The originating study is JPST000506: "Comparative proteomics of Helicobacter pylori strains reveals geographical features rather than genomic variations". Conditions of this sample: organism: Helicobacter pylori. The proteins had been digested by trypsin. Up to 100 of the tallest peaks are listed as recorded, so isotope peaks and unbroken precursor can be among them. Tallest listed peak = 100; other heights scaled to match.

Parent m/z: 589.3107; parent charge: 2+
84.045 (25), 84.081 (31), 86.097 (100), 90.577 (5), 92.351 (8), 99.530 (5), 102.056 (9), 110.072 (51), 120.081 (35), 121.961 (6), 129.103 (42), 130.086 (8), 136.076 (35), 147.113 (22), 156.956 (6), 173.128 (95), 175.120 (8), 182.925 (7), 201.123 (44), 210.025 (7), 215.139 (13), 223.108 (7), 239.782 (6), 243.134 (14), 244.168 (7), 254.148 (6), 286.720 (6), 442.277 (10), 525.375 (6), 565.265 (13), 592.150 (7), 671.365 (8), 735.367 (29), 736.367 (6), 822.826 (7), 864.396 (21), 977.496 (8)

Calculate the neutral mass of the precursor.
It is 1176.607 Da, since (m/z − 1.00728) × 2 gives that value.

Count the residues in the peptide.
Peptide length = 11 residues.

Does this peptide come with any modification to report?
Yes. To report: oxidation on M9.

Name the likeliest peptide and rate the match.
SILEGLSSM[+15.9949]PK, 0.99

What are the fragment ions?
147.113	y1
244.168	y2
565.265	y5
735.367	y7
977.496	y9
201.123	b2
129.103	y1-H2O
130.086	y1-NH3
173.128	a2
215.139	int LE-CO
243.134	int LE
84.045	immonium E-H2O
84.081	immonium K-NH3
86.097	immonium L/I
102.056	immonium E
736.367	y7 13C

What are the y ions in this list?
y1, y2, y5, y7 and y9.

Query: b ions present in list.
b2.